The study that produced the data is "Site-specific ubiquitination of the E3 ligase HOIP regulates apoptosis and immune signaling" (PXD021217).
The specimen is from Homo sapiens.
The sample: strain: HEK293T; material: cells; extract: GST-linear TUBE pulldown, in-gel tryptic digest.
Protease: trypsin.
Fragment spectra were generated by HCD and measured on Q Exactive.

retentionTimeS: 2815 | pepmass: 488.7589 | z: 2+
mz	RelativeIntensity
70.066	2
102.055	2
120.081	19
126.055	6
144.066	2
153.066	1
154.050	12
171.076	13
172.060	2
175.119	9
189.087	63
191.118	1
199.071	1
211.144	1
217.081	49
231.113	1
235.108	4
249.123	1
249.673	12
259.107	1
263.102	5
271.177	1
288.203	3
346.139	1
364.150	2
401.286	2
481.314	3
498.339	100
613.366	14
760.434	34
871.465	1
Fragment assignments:
y1 175.119
y2 288.203
y3 401.286
y4 498.339
y4^2 249.673
y5 613.366
y6 760.434
b2 217.081
b3 364.150
y2-NH3 271.177
y4-NH3 481.314
y7-H2O 871.465
b2-H2O 199.071
b3-H2O 346.139
a2 189.087
internal PL 211.144
internal FD-CO 235.108
internal FD 263.102
immonium P 70.066
immonium E 102.055
immonium F 120.081
Interpretation: SEFDPLLR
How sure: 0.99
Modified residues: none | Error: +0.7 ppm | Explained intensity: 89% | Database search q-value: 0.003 | Protein's organism: Homo sapiens | Observed mass: 975.503 Da | Termini: one end was not made by the enzyme | Order not fixed by the main ion series: S1-E2